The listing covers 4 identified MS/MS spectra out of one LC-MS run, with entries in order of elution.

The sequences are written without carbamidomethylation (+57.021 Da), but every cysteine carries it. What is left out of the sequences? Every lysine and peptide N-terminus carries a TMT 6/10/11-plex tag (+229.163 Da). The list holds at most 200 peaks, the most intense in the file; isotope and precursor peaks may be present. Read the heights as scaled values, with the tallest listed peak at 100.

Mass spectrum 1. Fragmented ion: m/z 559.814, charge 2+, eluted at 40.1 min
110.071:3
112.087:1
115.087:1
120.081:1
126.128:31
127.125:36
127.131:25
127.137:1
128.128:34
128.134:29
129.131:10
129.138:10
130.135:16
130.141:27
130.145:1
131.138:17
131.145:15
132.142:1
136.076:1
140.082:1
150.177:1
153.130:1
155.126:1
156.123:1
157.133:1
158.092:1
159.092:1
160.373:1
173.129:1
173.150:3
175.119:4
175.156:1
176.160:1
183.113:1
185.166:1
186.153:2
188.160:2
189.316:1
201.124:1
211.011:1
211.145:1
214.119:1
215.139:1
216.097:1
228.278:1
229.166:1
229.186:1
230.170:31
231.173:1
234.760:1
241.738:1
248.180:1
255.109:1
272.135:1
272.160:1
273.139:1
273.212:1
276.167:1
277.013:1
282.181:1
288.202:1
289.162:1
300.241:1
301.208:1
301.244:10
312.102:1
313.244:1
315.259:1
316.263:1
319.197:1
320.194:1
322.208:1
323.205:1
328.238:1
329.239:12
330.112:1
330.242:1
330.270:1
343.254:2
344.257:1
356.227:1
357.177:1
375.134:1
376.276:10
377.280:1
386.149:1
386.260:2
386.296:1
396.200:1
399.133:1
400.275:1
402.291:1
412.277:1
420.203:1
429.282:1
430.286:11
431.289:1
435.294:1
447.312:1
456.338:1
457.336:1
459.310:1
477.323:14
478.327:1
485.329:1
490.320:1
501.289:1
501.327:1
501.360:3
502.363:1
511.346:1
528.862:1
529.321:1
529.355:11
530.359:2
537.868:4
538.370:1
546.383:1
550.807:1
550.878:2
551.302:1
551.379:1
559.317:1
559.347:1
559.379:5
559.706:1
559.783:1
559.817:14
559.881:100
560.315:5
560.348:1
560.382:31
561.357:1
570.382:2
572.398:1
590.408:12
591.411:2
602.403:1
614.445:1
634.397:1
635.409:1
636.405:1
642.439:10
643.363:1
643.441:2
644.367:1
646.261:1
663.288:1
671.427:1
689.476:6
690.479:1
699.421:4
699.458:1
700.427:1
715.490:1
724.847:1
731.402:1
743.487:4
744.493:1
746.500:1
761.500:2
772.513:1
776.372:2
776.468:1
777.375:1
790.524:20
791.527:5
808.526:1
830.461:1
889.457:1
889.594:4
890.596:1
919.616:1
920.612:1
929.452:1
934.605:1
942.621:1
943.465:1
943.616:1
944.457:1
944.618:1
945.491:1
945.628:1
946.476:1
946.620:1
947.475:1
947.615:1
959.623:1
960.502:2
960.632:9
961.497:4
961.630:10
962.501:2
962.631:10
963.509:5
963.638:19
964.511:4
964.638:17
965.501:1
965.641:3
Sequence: LLNEMNR - 0.90
Elemental formula: C44[13C]4H84N13[15N]O14S
Share of listed intensity explained: 43%
Measured neutral mass: 1117.613 Da
Stretches of unproven order: none
Peak annotations: 112.087 immonium R-NH3, 126.128 tag reporter, 127.125 tag reporter, 127.131 tag reporter, 127.137 tag reporter, 128.128 tag reporter, 128.134 tag reporter, 129.131 tag reporter, 129.138 tag reporter, 130.135 tag reporter, 130.141 tag reporter, 130.145 tag reporter, 131.138 tag reporter, 131.145 tag reporter, 132.142 tag reporter+i, 158.092 y1-NH3, 175.119 y1, 230.170 whole tag, 231.173 whole tag+i, 272.135 y2-NH3, 273.139 y2-NH3+i, 289.162 y2, 315.259 a1, 316.263 a1+i, 343.254 b1, 344.257 b1+i, 420.203 y3, 456.338 b2, 550.807 p-H2O^2, 551.302 p-NH3^2, 559.817 p^2, 560.315 p^2+i, 570.382 b3, 646.261 y5-NH3, 663.288 y5, 671.427 a4, 699.421 b4, 700.427 b4+i, 776.372 y6, 777.375 y6+i, 830.461 b5

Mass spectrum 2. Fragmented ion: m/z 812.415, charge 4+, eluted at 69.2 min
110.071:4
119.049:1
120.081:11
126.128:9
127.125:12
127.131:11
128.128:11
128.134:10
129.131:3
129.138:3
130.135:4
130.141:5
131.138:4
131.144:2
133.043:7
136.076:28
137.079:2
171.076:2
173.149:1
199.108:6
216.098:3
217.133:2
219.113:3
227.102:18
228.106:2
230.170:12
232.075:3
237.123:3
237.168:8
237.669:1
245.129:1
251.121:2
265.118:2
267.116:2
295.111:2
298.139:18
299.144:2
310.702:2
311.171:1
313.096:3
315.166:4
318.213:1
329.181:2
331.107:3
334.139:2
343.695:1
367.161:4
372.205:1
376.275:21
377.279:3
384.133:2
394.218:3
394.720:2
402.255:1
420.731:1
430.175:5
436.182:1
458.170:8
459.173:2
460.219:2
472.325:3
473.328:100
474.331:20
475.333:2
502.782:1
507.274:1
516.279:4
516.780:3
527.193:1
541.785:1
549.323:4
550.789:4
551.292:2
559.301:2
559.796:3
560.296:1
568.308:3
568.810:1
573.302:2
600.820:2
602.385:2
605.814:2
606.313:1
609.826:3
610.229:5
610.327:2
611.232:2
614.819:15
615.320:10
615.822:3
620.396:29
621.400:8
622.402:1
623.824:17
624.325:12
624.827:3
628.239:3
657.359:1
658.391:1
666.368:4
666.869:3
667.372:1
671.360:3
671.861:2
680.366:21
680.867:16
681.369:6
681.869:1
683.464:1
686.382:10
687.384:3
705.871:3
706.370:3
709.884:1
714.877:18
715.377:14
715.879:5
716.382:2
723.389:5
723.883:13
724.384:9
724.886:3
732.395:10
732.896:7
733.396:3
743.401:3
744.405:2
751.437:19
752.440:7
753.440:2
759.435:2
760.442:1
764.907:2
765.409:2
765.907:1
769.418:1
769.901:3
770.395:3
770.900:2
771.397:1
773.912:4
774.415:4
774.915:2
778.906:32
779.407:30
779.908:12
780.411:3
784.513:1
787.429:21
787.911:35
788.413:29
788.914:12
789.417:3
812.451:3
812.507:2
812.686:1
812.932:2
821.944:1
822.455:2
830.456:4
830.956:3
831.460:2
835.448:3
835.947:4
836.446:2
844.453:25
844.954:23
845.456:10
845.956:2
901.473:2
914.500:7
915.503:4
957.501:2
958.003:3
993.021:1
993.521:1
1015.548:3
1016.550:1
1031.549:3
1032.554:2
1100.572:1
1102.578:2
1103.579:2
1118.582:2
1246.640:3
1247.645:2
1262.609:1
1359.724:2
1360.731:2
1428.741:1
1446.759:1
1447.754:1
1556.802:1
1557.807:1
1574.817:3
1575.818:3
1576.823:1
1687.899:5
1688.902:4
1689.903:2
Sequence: ATFHTPFSQLSQIPEACSTYMFPK - 0.99
Elemental formula: C143[13C]8H226N32[15N]2O41S2
Share of listed intensity explained: 86%
Measured neutral mass: 3245.631 Da
Stretches of unproven order: A1-T2, P6-F7, P14-E15
Peak annotations: 110.071 immonium H, 120.081 immonium F, 126.128 tag reporter, 127.125 tag reporter, 127.131 tag reporter, 128.128 tag reporter, 128.134 tag reporter, 129.131 tag reporter, 129.138 tag reporter, 130.135 tag reporter, 130.141 tag reporter, 131.138 tag reporter, 131.144 tag reporter, 133.043 immonium C(cam), 136.076 immonium Y, 137.079 immonium Y+i, 199.108 internal TP, 216.098 internal SQ, 217.133 internal PF-CO, 227.102 internal PE, 228.106 internal PE+i, 230.170 whole tag, 232.075 internal AC, 237.123 internal TY-CO, 237.168 y2^2, 237.669 y2^2+i, 245.129 internal PF, 265.118 internal TY, 267.116 internal YM-CO, 295.111 internal YM, 298.139 internal PEA, 299.144 internal PEA+i, 310.702 y3^2, 311.171 internal SQL-H2O, 329.181 internal SQL, 343.695 b4^2, 376.275 y1, 377.279 y1+i, 394.218 b5^2, 394.720 b5^2+i, 402.255 b2, 458.170 internal PEAC, 459.173 internal PEAC+i, 460.219 internal PFSQ, 473.328 y2, 474.331 y2+i, 475.333 y2+2i, 507.274 b7-H2O^2, 516.279 b7^2, 516.780 b7^2+i, 549.323 b3, 550.789 b8-H2O^2, 551.292 b8-H2O^2+i, 559.796 b8^2, 560.296 b8^2+i, 573.302 internal PFSQL, 602.385 y3-H2O, 614.819 b9-H2O^2, 615.320 b9-H2O^2+i, 615.822 b9-H2O^2+2i, 620.396 y3, 621.400 y3+i, 622.402 y3+2i, 623.824 b9^2, 624.325 b9^2+i, 624.827 b9^2+2i, 658.391 a4, 671.360 b10-H2O^2, 671.861 b10-H2O^2+i, 680.366 b10^2, 680.867 b10^2+i, 681.369 b10^2+2i, 681.869 b10^2+3i, 686.382 b4, 687.384 b4+i, 714.877 b11-H2O^2, 715.377 b11-H2O^2+i, 715.879 b11-H2O^2+2i, 716.382 b11-H2O^2+3i, 723.883 b11^2, 724.384 b11^2+i, 724.886 b11^2+2i, 751.437 y4, 752.440 y4+i, 753.440 y4+2i, 759.435 a5, 760.442 a5+i, 769.418 b5-H2O, 778.906 b12-H2O^2, 779.407 b12-H2O^2+i, 779.908 b12-H2O^2+2i, 780.411 b12-H2O^2+3i, 787.429 b5, 787.911 b12^2, 788.413 b12^2+i, 788.914 b12^2+2i, 789.417 b12^2+3i, 835.448 b13-H2O^2, 835.947 b13-H2O^2+i, 836.446 b13-H2O^2+2i, 844.453 b13^2, 844.954 b13^2+i, 845.456 b13^2+2i, 845.956 b13^2+3i, 914.500 y5, 915.503 y5+i, 957.501 b15^2, 958.003 b15^2+i, 993.021 b16^2, 993.521 b16^2+i, 1015.548 y6, 1016.550 y6+i, 1031.549 b7, 1032.554 b7+i, 1100.572 b8-H2O, 1102.578 y7, 1103.579 y7+i, 1118.582 b8, 1246.640 b9, 1247.645 b9+i, 1262.609 y8, 1359.724 b10, 1360.731 b10+i, 1428.741 b11-H2O, 1446.759 b11, 1447.754 b11+i, 1556.802 b12-H2O, 1557.807 b12-H2O+i, 1574.817 b12, 1575.818 b12+i, 1576.823 b12+2i, 1687.899 b13, 1688.902 b13+i, 1689.903 b13+2i

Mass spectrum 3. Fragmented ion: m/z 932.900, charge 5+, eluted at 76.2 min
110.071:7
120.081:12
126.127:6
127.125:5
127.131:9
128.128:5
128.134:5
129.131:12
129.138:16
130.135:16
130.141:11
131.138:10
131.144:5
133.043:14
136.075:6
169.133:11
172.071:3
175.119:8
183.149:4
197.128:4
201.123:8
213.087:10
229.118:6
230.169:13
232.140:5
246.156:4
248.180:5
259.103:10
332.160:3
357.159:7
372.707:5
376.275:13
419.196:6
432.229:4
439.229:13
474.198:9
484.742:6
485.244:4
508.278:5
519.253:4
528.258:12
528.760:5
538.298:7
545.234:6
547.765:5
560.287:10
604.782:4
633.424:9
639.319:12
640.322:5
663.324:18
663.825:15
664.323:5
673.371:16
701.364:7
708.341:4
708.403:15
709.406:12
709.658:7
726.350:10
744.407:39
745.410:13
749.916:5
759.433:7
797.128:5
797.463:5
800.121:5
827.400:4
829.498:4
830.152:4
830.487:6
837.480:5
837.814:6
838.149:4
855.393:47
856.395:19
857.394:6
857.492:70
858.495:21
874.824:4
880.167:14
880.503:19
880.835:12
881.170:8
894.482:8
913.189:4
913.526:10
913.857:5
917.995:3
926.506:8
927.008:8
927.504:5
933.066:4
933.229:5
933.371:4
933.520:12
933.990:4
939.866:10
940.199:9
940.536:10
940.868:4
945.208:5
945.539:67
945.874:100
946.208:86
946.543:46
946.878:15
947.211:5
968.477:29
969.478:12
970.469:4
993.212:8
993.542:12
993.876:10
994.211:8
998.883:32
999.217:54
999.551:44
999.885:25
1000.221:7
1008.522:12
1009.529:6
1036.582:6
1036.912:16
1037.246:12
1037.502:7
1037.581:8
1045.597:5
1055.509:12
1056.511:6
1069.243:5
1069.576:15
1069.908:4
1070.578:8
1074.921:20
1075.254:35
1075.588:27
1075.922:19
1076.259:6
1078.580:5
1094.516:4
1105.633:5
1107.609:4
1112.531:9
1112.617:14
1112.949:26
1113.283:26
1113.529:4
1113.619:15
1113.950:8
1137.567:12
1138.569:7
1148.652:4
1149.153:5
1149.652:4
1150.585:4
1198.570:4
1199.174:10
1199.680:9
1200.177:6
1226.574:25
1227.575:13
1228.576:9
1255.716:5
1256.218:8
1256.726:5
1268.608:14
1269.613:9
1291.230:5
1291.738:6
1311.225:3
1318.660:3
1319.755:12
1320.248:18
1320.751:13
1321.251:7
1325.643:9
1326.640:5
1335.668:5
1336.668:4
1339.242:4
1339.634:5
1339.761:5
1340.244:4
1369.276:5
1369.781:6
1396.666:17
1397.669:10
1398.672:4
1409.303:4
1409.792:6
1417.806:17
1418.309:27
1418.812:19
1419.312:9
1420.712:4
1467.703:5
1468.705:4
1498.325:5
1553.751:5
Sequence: MFMSELSGNVIDICPVGALTSKPYAFTARPWETRK - 0.99
Elemental formula: C202[13C]12H338N49[15N]3O57S3
Share of listed intensity explained: 65%
Measured neutral mass: 4659.464 Da
Stretches of unproven order: M1-F2, S21-K22, P23-R29, P30-E32, T33-R34
Peak annotations: 120.081 immonium F, 126.127 tag reporter, 127.125 tag reporter, 127.131 tag reporter, 128.128 tag reporter, 128.134 tag reporter, 129.131 tag reporter, 129.138 tag reporter, 130.135 tag reporter, 130.141 tag reporter, 131.138 tag reporter, 131.144 tag reporter, 133.043 immonium C(cam), 136.075 immonium Y, 169.133 internal PV-CO, 172.071 internal GN, 197.128 internal PV, 201.123 internal LS, 229.118 internal ID, 230.169 whole tag, 259.103 internal SGN, 332.160 internal PYA, 357.159 internal CPV, 376.275 y1, 508.278 b2, 633.424 y3, 639.319 b3, 640.322 b3+i, 708.341 b4-H2O, 726.350 b4, 827.400 a5, 837.480 y17^3, 837.814 y17^3+i, 838.149 y17^3+2i, 855.393 b5, 856.395 b5+i, 857.394 b5+2i, 880.167 y19^3, 880.503 y19^3+i, 880.835 y19^3+2i, 881.170 y19^3+3i, 913.189 y20^3, 913.526 y20^3+i, 913.857 y20^3+2i, 917.995 y13-NH3^2, 926.506 y13^2, 927.008 y13^2+i, 927.504 y13^2+2i, 945.539 y21^3, 945.874 y21^3+i, 946.208 y21^3+2i, 946.543 y21^3+3i, 968.477 b6, 969.478 b6+i, 998.883 y22^3, 999.217 y22^3+i, 999.551 y22^3+2i, 999.885 y22^3+3i, 1036.582 y23^3, 1036.912 y23^3+i, 1037.246 y23^3+2i, 1037.502 b7-H2O, 1037.581 y23^3+3i, 1045.597 y6, 1055.509 b7, 1056.511 b7+i, 1074.921 y24^3, 1075.254 y24^3+i, 1075.588 y24^3+2i, 1075.922 y24^3+3i, 1094.516 b8-H2O, 1112.531 b8, 1112.617 y25^3, 1112.949 y25^3+i, 1113.283 y25^3+2i, 1113.619 y25^3+3i, 1148.652 y15^2, 1149.153 y15^2+i, 1149.652 y15^2+2i, 1199.174 y16^2, 1199.680 y16^2+i, 1200.177 y16^2+2i, 1226.574 b9, 1227.575 b9+i, 1228.576 b9+2i, 1255.716 y17^2, 1256.218 y17^2+i, 1256.726 y17^2+2i, 1291.230 y18^2, 1291.738 y18^2+i, 1311.225 y19-NH3^2, 1319.755 y19^2, 1320.248 y19^2+i, 1320.751 y19^2+2i, 1321.251 y19^2+3i, 1325.643 b10, 1326.640 b10+i, 1369.276 y20^2, 1369.781 y20^2+i, 1409.303 y21-NH3^2, 1417.806 y21^2, 1418.309 y21^2+i, 1418.812 y21^2+2i, 1419.312 y21^2+3i, 1420.712 b11-H2O, 1553.751 b12
Likely also present: SDQIALPDFNAGAMENWGLVTYR, charge 3, m/z 933.13; its peaks: 175.119 y1, 432.229 b2, 439.229 y3, 538.298 y4, 560.287 b3, 673.371 b4, 708.403 y6, 744.407 b5, 857.492 b6, 894.482 y7, 1008.522 y8, 1069.576 b8, 1137.567 y9, 1268.608 y10, 1396.666 y12, 1467.703 y13

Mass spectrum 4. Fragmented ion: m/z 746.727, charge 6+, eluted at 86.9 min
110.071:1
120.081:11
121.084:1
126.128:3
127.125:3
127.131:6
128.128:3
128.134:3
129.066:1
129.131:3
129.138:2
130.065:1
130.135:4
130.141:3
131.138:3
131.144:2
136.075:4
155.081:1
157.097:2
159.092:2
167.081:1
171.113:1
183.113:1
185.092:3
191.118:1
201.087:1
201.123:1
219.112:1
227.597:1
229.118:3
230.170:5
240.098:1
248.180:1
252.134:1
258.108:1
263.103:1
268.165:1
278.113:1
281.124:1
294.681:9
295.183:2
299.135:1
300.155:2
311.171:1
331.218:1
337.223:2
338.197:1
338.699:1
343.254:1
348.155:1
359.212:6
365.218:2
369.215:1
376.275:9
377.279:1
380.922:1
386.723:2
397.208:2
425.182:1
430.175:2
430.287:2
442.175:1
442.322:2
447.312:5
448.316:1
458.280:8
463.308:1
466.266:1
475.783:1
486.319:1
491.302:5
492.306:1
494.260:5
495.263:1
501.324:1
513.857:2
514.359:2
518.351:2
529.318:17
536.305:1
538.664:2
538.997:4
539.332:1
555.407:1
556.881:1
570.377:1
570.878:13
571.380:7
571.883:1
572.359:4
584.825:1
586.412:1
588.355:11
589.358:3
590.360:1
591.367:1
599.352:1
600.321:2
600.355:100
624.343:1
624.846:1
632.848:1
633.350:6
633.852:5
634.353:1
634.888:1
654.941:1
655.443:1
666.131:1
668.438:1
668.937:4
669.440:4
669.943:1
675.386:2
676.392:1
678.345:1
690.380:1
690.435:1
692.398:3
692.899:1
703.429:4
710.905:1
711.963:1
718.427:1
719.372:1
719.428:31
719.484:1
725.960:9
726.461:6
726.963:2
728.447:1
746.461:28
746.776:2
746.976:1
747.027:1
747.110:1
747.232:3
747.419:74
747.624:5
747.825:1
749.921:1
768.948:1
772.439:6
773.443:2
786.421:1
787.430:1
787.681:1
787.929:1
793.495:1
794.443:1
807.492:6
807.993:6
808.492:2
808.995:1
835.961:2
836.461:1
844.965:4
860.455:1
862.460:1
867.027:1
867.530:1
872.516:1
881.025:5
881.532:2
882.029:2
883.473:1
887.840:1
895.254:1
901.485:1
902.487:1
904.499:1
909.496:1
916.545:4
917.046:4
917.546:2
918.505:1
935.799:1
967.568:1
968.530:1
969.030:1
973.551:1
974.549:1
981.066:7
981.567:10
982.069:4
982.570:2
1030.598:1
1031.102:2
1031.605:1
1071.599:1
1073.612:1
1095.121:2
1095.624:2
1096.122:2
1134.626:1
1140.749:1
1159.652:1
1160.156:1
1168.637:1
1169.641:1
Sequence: LVLNKNPVNYFAEVEQMAFDPSNMPPGIEPSPDK - 0.99
Elemental formula: C194[13C]12H319N44[15N]3O59S2
Share of listed intensity explained: 40%
Measured neutral mass: 4474.318 Da
Stretches of unproven order: N4-K5, P7-V8, Q16-M24, P26-I28
Peak annotations: 120.081 immonium F, 121.084 immonium F+i, 126.128 tag reporter, 127.125 tag reporter, 127.131 tag reporter, 128.128 tag reporter, 128.134 tag reporter, 129.131 tag reporter, 129.138 tag reporter, 130.135 tag reporter, 130.141 tag reporter, 131.138 tag reporter, 131.144 tag reporter, 136.075 immonium Y, 230.170 whole tag, 252.134 internal PPG, 268.165 internal PGI, 281.124 internal PSN-H2O, 294.681 y3^2, 295.183 y3^2+i, 299.135 internal PSN, 300.155 internal AEV, 311.171 internal NPV, 338.197 y4^2, 343.254 b1, 348.155 internal FAE, 365.218 internal PPGI, 376.275 y1, 377.279 y1+i, 386.723 y5^2, 397.208 internal PGIE, 425.182 internal NYF, 430.175 internal PSNM, 442.322 b2, 491.302 y2, 492.306 y2+i, 494.260 internal PPGIE, 495.263 internal PPGIE+i, 513.857 b5^2, 514.359 b5^2+i, 555.407 b3, 570.878 b6^2, 571.380 b6^2+i, 571.883 b6^2+2i, 584.825 y9^2, 588.355 y3, 589.358 y3+i, 590.360 y3+2i, 624.343 y10-H2O^2, 624.846 y10-H2O^2+i, 633.350 y10^2, 633.852 y10^2+i, 634.353 y10^2+2i, 668.937 b8^2, 669.440 b8^2+i, 669.943 b8^2+2i, 675.386 y4, 676.392 y4+i, 725.960 b9^2, 726.461 b9^2+i, 726.963 b9^2+2i, 772.439 y5, 773.443 y5+i, 807.492 b10^2, 807.993 b10^2+i, 808.492 b10^2+2i, 808.995 b10^2+3i, 872.516 b11-NH3^2, 881.025 b11^2, 881.532 b11^2+i, 882.029 b11^2+2i, 883.473 y6-H2O, 901.485 y6, 902.487 y6+i, 916.545 b12^2, 917.046 b12^2+i, 917.546 b12^2+2i, 981.066 b13^2, 981.567 b13^2+i, 982.069 b13^2+2i, 982.570 b13^2+3i, 1030.598 b14^2, 1095.121 b15^2, 1095.624 b15^2+i, 1096.122 b15^2+2i, 1140.749 b6, 1168.637 y9, 1169.641 y9+i

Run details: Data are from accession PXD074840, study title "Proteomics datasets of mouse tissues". The sample originates from Mus musculus. The sample: strain: C57BL/6N; sex: male and female mixed in TMT set. The peptides come from proteins digested with trypsin. Run on Orbitrap Exploris 240, fragmented with HCD.